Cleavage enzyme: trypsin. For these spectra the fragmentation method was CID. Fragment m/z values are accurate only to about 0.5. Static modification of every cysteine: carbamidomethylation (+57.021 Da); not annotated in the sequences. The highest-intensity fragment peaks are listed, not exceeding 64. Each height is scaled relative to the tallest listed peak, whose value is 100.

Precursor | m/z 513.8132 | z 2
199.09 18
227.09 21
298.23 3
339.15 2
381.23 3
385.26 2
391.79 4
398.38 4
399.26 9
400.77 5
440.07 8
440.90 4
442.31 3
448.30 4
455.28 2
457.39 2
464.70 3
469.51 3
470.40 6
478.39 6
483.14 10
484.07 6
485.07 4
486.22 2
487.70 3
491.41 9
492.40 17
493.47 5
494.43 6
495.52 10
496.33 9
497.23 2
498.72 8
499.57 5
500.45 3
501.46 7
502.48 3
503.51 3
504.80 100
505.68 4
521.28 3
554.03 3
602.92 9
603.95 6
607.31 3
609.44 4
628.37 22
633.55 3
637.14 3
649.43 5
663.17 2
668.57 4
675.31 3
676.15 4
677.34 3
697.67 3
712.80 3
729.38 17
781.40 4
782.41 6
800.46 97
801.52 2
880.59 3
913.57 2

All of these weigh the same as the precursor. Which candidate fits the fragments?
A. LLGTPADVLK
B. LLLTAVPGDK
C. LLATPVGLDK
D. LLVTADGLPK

C fits best.

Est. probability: 0.99
Explained peaks: parent-H2O 2+ 504.80; y8 800.46; y6 628.37; b2 227.09; a2 199.09; y7 729.38; b4 399.26; b5 496.33; y8-H2O 782.41; b5-H2O 478.39; b4-H2O 381.23; b3 298.23; b9 880.59; b5 M+1 497.23; y9 913.57; y8 M+1 801.52